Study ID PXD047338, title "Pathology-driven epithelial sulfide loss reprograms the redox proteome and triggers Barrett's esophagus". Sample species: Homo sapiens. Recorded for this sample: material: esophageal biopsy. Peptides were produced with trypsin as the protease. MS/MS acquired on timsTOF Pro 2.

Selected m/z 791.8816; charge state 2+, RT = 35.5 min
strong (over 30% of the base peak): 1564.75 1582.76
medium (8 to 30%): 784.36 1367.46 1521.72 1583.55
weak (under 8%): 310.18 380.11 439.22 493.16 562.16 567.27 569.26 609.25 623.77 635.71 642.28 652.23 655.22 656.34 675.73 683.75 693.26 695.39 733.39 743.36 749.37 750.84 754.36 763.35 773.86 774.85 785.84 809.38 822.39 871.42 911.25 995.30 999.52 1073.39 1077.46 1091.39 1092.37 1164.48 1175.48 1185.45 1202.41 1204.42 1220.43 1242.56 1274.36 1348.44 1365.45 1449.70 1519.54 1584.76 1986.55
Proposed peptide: DW[Dioxidation]HLKQSPASPER 0.35; else anything else 0.65
Precursor neutral mass: 1581.749 Da
Peak labels:
656.34: y6
743.36: y7
822.39: b6-H2O
871.42: y8
999.52: y9
1449.70: y12-H2O
1582.76: parent